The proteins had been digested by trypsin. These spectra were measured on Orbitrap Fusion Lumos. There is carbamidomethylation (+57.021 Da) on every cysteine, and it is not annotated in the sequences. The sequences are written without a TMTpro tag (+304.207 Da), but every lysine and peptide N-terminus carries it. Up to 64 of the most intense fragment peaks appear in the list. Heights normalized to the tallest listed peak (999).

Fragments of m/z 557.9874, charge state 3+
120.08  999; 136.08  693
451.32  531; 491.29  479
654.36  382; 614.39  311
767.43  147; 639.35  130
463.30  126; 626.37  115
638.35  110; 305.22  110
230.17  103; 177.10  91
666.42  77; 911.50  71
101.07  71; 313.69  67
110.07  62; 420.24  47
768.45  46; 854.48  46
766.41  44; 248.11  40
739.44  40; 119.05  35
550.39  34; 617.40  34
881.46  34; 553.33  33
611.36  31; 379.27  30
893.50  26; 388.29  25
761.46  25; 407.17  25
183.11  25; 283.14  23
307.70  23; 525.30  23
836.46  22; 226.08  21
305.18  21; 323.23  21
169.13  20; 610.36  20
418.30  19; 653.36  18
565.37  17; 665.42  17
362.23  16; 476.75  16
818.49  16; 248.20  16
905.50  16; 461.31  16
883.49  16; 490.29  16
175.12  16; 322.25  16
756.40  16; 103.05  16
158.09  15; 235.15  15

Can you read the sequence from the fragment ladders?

The precursor's neutral mass is 1670.940 Da, given m/z 557.9874 and charge 3+.

y-ion series, C-terminus onward, starting at 19.018 (water plus a proton):
y1 451.32: +432.30 = K(+304.21)
y2 614.39: +163.07 = Y
y3 761.46: +147.07 = F
y4 818.49: +57.03 = G
y5 905.50: +87.01 = S
Intact peptide (MH+) less the final y ion: 766.45 = a stretch that the mass alone does not identify

The b series is read from the N-terminus and starts from a proton (1.007):
b1 491.29: +490.28 = W with the terminal +304.21
b2 654.36: +163.07 = Y
b3 767.43: +113.07 = L/I
b4 854.48: +87.05 = S
b5 911.50: +57.02 = G
Spacing between the final b ion and MH+ minus water: 742.44 = a stretch that the mass alone does not identify

Assigned peptide WYLSGFYK, theoretical mass 1670.932 Da. The ladders do not distinguish L from I.

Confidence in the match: confident
Explained peaks:
| m/z | ion |
|---|---|
| 120.08 | Imm-F |
| 136.08 | Imm-Y |
| 305.22 | cleaved tag |
| 307.70 | y2^2+ |
| 451.32 | y1 |
| 463.30 | a1 |
| 491.29 | b1 |
| 614.39 | y2 |
| 626.37 | a2 |
| 654.36 | b2 |
| 761.46 | y3 |
| 767.43 | b3 |
| 818.49 | y4 |
| 836.46 | b4-H2O |
| 854.48 | b4 |
| 893.50 | b5-H2O |
| 905.50 | y5 |
| 911.50 | b5 |